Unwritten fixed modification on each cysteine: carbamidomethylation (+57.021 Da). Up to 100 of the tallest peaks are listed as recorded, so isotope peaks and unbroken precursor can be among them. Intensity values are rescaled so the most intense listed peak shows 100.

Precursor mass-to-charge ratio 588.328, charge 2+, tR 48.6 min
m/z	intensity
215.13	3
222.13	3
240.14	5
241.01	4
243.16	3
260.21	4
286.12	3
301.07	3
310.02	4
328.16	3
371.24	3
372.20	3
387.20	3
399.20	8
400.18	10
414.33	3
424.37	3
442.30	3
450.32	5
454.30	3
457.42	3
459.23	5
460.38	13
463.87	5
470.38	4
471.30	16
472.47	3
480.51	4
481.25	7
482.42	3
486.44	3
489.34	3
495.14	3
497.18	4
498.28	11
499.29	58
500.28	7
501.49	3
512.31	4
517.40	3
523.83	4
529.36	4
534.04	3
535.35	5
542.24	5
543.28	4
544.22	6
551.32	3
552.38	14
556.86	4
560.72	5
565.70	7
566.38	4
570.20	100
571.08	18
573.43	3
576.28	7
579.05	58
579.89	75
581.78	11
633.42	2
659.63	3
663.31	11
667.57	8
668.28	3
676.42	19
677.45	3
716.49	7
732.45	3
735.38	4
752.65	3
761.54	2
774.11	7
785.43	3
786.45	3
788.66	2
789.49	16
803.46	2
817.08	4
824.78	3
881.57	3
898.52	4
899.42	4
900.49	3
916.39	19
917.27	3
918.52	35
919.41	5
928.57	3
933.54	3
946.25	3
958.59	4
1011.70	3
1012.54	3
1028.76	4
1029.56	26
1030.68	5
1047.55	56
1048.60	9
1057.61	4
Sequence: KEELSESLLK (very high, 99%)
Elemental formula: C51H90N12O19 | Share of listed intensity explained: 47% | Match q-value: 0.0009 | From protein: Uncharacterized UDP-glucosyltransferase YojK (yojK, O31853) | Position in protein: 347-356 | Taxon: Bacillus subtilis | Neutral mass: 1174.641 Da | Residues whose order the peaks leave open: S5-E6
Peaks accounted for: 260.21 -> y2 | 460.38 -> y4 | 676.42 -> y6 | 789.49 -> y7 | 918.52 -> y8 | 1047.55 -> y9 | 387.20 -> b3 | 803.46 -> b7 | 916.39 -> b8 | 1029.56 -> b9 | 243.16 -> y2-NH3 | 442.30 -> y4-H2O | 240.14 -> b2-H2O | 570.20 -> b5-NH3 | 785.43 -> b7-H2O | 898.52 -> b8-H2O | 899.42 -> b8-NH3 | 1012.54 -> b9-NH3 | 579.05 -> precursor-H2O^2 | 571.08 -> b5-NH3 M+1 | 677.45 -> y6 M+1 | 917.27 -> b8 M+1 | 919.41 -> y8 M+1 | 1030.68 -> b9 M+1 | 1048.60 -> y9 M+1

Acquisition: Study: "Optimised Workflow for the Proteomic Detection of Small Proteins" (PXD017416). The sample was sourced from Bacillus subtilis subsp. subtilis str. 168. Sample conditions: strain: 168 trp+; material: cells; extract: trypsin digest; method: LTQ Orbitrap Elite, CID. Protein digestion was performed with trypsin. Fragmentation: CID. Fragment tolerance: 0.5 m/z.